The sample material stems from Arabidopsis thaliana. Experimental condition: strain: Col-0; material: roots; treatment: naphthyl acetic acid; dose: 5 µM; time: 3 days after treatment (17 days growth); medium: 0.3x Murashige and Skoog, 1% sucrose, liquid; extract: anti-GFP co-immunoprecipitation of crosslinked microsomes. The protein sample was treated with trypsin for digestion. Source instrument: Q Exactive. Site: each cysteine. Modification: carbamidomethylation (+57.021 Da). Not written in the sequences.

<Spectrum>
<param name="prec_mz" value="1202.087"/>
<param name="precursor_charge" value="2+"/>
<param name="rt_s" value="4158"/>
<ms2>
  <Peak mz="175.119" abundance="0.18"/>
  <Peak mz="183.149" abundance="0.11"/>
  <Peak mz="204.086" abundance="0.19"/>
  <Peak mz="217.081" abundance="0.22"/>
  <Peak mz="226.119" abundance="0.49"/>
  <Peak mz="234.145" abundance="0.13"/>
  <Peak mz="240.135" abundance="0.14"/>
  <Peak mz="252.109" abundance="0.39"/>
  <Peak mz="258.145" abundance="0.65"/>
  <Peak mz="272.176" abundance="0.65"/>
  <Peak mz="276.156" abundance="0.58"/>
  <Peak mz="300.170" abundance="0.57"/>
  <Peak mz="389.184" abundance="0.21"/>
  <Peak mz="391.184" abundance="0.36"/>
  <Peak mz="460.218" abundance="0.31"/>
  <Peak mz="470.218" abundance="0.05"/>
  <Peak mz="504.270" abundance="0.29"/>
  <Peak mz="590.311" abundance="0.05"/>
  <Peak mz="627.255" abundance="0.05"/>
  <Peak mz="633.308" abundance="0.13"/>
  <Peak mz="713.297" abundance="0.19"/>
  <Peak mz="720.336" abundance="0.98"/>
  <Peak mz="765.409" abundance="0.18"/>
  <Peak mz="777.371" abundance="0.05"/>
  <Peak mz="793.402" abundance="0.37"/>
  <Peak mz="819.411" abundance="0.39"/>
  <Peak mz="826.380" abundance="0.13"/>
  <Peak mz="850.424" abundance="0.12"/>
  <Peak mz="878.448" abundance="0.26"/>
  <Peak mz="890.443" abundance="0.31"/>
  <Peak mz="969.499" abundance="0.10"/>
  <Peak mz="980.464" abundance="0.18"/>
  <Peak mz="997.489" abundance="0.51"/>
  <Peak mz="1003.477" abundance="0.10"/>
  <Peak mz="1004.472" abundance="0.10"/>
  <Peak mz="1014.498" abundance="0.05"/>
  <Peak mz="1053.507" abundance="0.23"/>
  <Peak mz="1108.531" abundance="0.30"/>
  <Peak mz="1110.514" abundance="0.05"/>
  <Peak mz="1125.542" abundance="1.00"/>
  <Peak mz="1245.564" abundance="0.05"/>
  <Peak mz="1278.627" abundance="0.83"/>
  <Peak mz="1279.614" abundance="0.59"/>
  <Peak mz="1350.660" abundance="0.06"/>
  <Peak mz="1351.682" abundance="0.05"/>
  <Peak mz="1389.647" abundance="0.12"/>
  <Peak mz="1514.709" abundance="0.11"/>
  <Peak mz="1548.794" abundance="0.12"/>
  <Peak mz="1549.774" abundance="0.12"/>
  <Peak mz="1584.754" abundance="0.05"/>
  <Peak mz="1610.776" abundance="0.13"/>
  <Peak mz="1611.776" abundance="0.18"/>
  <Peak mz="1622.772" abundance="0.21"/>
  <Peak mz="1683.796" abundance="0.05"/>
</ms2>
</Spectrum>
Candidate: WLIENHGFQPQYAVSELDEK
Confidence: 0.99
PTMs: none
Chemical formula: C110H159N27O34
Calculated monoisotopic mass: 2402.1543 Da
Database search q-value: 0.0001
Protein: Delta(24)-sterol reductase (DIM, Q39085)
Protein positions: 485-504
Protein's organism: Arabidopsis thaliana
Precursor neutral mass: 2402.159 Da
Ion assignments:
  217.08 internal-SE
  226.12 internal-QP
  252.11 internal-NH
  258.15 y2-H2O
  272.18 a2
  276.16 y2
  300.17 b2
  389.18 internal-PQY
  391.18 y3
  460.22 internal-PQYA
  470.22 internal-HGFQ
  504.27 y4
  633.31 y5
  720.34 y6
  765.41 a6
  777.37 y13^2+
  793.40 b6
  819.41 y7
  850.42 b7
  890.44 y8
  969.50 a8
  980.46 b8-NH3
  997.49 b8
  1053.51 y9
  1108.53 b9-NH3
  1125.54 b9
  1278.63 y11
  1350.66 b11
  1389.65 y12-NH3
  1584.75 b13
  1610.78 y14
  1611.78 y14 13C
  1683.80 b14